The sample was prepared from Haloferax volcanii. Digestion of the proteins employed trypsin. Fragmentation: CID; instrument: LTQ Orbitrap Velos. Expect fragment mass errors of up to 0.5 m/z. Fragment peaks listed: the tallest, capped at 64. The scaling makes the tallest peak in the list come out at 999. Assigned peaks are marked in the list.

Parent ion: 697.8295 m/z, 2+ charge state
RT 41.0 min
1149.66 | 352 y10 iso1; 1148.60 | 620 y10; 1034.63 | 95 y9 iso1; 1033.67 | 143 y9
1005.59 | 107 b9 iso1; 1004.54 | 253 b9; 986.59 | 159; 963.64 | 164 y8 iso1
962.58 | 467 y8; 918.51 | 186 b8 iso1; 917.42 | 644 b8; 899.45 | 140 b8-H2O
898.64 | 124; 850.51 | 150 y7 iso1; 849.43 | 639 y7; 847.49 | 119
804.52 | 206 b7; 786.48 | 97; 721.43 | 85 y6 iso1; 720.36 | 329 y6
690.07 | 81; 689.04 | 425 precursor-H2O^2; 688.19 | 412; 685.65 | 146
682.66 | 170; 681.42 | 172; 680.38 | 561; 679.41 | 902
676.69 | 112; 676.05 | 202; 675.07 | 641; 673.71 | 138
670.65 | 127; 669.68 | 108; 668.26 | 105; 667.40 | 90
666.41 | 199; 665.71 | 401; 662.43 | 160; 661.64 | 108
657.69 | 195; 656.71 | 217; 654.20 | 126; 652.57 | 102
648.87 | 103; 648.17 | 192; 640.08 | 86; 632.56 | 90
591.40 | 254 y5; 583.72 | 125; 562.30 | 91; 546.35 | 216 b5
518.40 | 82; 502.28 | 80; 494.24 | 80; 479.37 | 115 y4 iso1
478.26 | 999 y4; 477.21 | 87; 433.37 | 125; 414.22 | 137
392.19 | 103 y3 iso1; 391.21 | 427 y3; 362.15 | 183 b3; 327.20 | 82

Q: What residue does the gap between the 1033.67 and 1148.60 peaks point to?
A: The residue mass of aspartate (D) is 115.03, which matches the gap of 114.93.

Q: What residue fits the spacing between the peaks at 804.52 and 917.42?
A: Gap of 112.90 observed, consistent with residue mass 113.08 for leucine or isoleucine (L/I).

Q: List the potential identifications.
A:
  VM[Oxidation]DALEEISPM[Oxidation]K, 0.99

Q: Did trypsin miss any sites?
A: No missed sites.

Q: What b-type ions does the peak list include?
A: b3, b5, b7, b8 and b9.